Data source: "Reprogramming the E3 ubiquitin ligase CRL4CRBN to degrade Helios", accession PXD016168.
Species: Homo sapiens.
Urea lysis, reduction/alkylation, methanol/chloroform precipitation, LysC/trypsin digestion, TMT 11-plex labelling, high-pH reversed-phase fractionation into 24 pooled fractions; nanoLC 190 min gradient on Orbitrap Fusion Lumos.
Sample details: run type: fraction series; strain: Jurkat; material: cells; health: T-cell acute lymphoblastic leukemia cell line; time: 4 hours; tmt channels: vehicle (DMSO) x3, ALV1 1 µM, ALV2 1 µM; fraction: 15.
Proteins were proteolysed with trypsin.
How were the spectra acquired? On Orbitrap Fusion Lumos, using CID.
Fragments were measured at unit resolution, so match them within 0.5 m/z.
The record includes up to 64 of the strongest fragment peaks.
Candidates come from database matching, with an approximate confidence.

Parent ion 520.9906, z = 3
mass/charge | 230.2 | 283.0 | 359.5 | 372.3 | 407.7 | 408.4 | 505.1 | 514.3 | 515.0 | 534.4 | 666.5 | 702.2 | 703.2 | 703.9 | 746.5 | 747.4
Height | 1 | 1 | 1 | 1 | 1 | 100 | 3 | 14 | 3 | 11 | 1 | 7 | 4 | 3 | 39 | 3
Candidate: (+229.16)-IK(+229.16)DPDASK(+229.16), 65%
Annotation:
408.4  b3(2+)
514.3  b5(2+)
534.4  y3
746.5  y5
747.4  y5 isotope